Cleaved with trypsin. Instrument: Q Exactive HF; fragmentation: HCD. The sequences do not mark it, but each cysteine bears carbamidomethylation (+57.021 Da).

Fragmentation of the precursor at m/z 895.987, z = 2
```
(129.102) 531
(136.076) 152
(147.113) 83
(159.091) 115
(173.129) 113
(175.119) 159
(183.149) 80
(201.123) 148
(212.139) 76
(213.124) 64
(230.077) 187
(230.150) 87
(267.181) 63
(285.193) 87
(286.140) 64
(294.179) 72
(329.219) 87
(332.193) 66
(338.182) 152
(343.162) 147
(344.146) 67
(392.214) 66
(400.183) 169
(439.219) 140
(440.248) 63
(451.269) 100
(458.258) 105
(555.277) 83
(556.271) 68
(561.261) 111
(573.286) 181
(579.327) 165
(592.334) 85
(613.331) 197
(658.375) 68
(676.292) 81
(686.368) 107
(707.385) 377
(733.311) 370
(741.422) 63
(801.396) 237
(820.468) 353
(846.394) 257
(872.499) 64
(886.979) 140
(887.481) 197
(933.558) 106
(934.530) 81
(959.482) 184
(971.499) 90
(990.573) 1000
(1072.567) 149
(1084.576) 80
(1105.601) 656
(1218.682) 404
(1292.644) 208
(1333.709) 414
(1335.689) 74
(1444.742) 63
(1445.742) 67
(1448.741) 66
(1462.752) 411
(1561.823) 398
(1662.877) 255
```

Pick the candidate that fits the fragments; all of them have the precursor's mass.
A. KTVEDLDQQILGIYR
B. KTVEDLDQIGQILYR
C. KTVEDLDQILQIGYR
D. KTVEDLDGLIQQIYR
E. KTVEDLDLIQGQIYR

KTVEDLDGLIQQIYR, choice D. In terms of matched b and y ions, the counts are 16 for A, 16 for B, 15 for C, 22 for D and 17 for E.

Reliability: 0.99
Labelled peaks:
- 136.076: immonium Y
- 173.129: int(TV-28)
- 175.119: y(1)
- 201.123: int(TV)
- 212.139: b(2)-18
- 213.124: b(2)-17
- 230.150: b(2)
- 286.140: int(LDG)
- 329.219: b(3)
- 338.182: y(2)
- 344.146: int(VED)
- 440.248: b(4)-18
- 451.269: y(3)
- 458.258: b(4)
- 555.277: b(5)-18
- 573.286: b(5)
- 579.327: y(4)
- 658.375: a(6)
- 686.368: b(6)
- 707.385: y(5)
- 801.396: b(7)
- 820.468: y(6)
- 886.979: precursor-18^2+
- 887.481: precursor-17^2+
- 933.558: y(7)
- 971.499: b(9)
- 990.573: y(8)
- 1084.576: b(10)
- 1105.601: y(9)
- 1218.682: y(10)
- 1333.709: y(11)
- 1444.742: y(12)-18
- 1445.742: y(12)-17
- 1462.752: y(12)
- 1561.823: y(13)
- 1662.877: y(14)